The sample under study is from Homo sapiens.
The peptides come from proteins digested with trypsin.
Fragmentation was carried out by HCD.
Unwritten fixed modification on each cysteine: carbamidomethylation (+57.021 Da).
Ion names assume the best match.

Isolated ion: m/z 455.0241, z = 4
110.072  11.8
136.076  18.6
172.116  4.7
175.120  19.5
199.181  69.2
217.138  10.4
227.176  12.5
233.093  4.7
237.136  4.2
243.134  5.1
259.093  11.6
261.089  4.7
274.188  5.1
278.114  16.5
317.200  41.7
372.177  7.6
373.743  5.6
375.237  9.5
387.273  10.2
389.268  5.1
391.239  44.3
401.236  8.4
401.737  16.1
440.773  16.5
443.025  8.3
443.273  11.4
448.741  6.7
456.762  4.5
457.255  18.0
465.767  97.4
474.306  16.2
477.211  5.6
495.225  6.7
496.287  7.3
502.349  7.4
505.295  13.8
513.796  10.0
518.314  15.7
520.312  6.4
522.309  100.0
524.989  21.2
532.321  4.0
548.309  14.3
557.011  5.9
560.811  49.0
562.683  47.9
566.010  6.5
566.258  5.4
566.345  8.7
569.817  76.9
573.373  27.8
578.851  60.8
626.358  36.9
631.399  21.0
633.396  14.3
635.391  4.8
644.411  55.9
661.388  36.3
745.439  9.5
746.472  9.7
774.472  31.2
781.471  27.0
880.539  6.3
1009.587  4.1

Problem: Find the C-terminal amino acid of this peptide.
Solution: R, that is, arginine.

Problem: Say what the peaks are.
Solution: 175.12 [y1], 532.32 [y5], 401.74 [y7^2+], 465.77 [y8^2+], 522.31 [y9^2+], 578.85 [y10^2+], 635.39 [y11^2+], 524.99 [y13^3+], 562.68 [y14^3+], 401.24 [b3], 548.31 [b4], 661.39 [b5], 774.47 [b6], 443.27 [y4-H2O], 456.76 [y8-H2O^2+], 457.26 [y8-NH3^2+], 513.80 [y9-NH3^2+], 217.14 [a2], 520.31 [a4], 633.40 [a5], 199.18 [internal IL-CO], 227.18 [internal IL]

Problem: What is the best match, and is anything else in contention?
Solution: MIRFILIQNRAGKTR
Chance of being right: 0.99